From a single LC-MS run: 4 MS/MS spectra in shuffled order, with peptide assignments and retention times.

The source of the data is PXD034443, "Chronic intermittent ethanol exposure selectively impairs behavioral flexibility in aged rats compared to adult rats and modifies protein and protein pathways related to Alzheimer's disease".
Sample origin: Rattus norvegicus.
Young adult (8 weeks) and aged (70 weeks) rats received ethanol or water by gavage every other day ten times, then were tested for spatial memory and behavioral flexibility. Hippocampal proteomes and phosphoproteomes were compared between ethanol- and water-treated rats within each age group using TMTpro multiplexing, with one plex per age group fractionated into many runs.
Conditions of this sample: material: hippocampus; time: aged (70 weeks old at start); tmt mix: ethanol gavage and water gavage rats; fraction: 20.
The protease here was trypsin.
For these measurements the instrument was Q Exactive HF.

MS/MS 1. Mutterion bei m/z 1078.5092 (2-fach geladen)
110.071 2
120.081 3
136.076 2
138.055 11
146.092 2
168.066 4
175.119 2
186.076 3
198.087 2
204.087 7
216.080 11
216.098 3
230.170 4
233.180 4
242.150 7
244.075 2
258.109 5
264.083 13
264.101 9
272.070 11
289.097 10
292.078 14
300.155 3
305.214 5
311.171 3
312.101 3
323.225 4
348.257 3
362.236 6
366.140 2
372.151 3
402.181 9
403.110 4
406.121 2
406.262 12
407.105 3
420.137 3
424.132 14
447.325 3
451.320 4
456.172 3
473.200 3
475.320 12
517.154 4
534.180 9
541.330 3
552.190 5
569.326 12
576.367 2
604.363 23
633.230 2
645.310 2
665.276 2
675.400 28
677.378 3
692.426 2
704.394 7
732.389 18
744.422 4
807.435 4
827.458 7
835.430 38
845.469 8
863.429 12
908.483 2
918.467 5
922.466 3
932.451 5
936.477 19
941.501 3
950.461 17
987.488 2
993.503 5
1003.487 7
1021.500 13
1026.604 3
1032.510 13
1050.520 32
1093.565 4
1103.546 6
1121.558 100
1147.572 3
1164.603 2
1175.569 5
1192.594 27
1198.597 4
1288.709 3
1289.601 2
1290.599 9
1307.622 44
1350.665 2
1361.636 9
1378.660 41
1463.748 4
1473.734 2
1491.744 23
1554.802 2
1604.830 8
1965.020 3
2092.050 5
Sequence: (tmtpro)-GIEAC(cam)TNAADALLQC(cam)MN - 99%
Peak annotations: 1121.56 [b8+], 1307.62 [b10+], 1378.66 [b11+], 835.43 [b5+], 1050.52 [b7+], 675.40 [b4+], 1192.59 [b9+], 1491.74 [b12+], 604.36 [b3+], 936.48 [b6+], 424.13 [y3+], 292.08 [int. C(cam)M], 1032.51 [b7-H2O+], 264.08 [int. C(cam)M-CO], 475.32 [b2+], 289.10 [int. QC(cam)], 534.18 [y4-H2O+], 1290.60 [b10-NH3+], 402.18 [int. LQC(cam)], 1361.64 [b11-NH3+], 264.10 [y2+], 1604.83 [b13+], 242.15 [int. LQ], 362.24 [b1+], 1103.55 [b8-H2O+], 305.21 [tag ion], 1175.57 [b9-NH3+], 918.47 [b6-H2O+], 258.11 [int. AAD], 552.19 [y4+], 807.44 [a5+], 1093.57 [a8+], 1463.75 [a12+], 372.15 [int. NAAD], 300.16 [int. DAL], 216.10 [int. TN], 447.33 [a2+], 407.11 [y3-NH3+], 420.14 [int. QC(cam)M], 1473.73 [b12-H2O+], 1350.67 [a11+], 198.09 [int. TN-H2O], 406.12 [y3-H2O+], 908.48 [a6+], 665.28 [y5+], 1289.60 [b10-H2O+], 576.37 [a3+], 1164.60 [a9+]
Retention time: 92.0 min

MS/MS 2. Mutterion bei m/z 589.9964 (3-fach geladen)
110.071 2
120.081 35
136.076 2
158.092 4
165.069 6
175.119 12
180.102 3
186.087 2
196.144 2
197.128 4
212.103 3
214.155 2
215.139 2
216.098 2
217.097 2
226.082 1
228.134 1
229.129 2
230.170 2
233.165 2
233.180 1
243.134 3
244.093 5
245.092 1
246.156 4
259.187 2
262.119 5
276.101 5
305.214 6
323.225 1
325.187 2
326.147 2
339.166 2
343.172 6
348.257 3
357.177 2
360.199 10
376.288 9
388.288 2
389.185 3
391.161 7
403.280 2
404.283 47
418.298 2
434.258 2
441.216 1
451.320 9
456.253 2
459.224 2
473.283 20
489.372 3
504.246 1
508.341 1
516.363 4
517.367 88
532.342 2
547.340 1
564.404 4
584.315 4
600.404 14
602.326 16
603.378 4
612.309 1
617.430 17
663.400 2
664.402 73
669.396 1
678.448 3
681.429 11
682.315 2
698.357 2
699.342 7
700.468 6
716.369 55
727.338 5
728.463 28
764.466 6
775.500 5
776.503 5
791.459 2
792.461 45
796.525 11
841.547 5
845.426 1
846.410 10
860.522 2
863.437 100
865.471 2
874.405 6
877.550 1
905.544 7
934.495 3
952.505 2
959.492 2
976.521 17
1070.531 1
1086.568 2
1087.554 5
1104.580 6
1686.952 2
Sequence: (tmtpro)-VLM(ox)QLFNEINAR - 99%
Peak annotations: 863.44 [y7+], 517.37 [b2+], 664.40 [b3+], 716.37 [y6+], 404.28 [b1+], 792.46 [b4+], 120.08 [Imm-F], 728.46 [b4-CH4SO+], 473.28 [y4+], 976.52 [y8+], 602.33 [y5+], 600.40 [b3-CH4SO+], 175.12 [y1+], 846.41 [y7-NH3+], 360.20 [y3+], 376.29 [a1+], 699.34 [y6-NH3+], 905.54 [b5+], 391.16 [int. FNE], 764.47 [a4+], 1104.58 [y9+], 343.17 [y3-NH3+], 305.21 [tag ion], 276.10 [int. M(ox)Q], 1087.55 [y9-NH3+], 262.12 [int. FN], 244.09 [int. NE], 841.55 [b5-CH4SO+], 158.09 [y1-NH3+], 246.16 [y2+], 584.32 [precursor-NH3+++], 489.37 [a2+], 389.19 [int. LM(ox)Q], 243.13 [int. EI], 229.13 [y2-NH3+], 215.14 [int. EI-CO], 357.18 [int. NEI], 456.25 [y4-NH3+], 1086.57 [y9-H2O+], 959.49 [y8-NH3+], 186.09 [int. NA], 698.36 [y6-H2O+], 339.17 [int. NEI-H2O], 216.10 [int. NE-CO], 877.55 [a5+], 504.25 [int. LFNE], 845.43 [y7-H2O+], 226.08 [int. NE-H2O], 228.13 [int. IN]
Retention time: 95.4 min

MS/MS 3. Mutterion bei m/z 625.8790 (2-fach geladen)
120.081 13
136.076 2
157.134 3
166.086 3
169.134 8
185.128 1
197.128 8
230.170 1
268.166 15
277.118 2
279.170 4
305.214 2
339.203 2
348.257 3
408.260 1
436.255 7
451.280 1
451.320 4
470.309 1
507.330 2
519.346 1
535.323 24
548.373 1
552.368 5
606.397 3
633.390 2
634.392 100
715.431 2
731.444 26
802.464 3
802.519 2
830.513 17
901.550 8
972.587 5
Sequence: (tmtpro)-MVVPVAALF - 99%
Peak annotations: 634.39 [b3+], 731.44 [b4+], 535.32 [b2+], 830.51 [b5+], 268.17 [int. PVA], 120.08 [Imm-F], 197.13 [int. VP], 901.55 [b6+], 169.13 [int. VP-CO], 436.26 [b1+], 972.59 [b7+], 279.17 [y2+], 157.13 [int. AL-CO], 606.40 [a3+], 166.09 [y1+], 802.52 [a5+], 339.20 [int. PVAA], 305.21 [tag ion], 507.33 [a2+], 185.13 [int. AL], 408.26 [a1+]
Retention time: 106.5 min

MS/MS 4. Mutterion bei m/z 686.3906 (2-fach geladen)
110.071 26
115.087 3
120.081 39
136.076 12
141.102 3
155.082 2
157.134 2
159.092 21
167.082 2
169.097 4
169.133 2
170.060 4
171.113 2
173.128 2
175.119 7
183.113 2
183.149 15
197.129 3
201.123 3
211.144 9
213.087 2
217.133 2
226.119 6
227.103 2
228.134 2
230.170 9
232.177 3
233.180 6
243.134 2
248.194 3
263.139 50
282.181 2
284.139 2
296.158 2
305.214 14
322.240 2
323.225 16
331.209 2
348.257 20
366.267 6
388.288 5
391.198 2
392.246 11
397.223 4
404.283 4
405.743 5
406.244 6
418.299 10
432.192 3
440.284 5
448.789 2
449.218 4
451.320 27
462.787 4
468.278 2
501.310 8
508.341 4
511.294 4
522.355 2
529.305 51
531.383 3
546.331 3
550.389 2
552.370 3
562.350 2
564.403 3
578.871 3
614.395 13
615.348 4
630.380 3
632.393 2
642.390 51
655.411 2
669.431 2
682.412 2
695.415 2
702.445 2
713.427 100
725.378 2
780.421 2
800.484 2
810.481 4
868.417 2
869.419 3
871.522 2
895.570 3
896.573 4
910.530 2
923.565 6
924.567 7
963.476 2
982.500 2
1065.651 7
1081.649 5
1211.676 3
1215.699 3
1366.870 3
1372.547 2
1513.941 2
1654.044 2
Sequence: (tmtpro)-SHLAPLWPF - 99%
Peak annotations: 713.43 [b4+], 529.31 [b2+], 642.39 [b3+], 263.14 [y2+], 120.08 [Imm-F], 110.07 [Imm-H], 159.09 [Imm-W], 183.15 [int. PL-CO], 305.21 [tag ion], 614.40 [a3+], 392.25 [b1+], 211.14 [int. PL], 501.31 [a2+], 923.57 [b6+], 405.74 [b5++], 511.29 [b2-H2O+], 810.48 [b5+], 449.22 [y3+], 397.22 [int. PLW], 169.10 [int. AP], 895.57 [a6+], 141.10 [int. AP-CO], 695.42 [b4-H2O+], 282.18 [int. LAP], 284.14 [int. WP]
Retention time: 92.8 min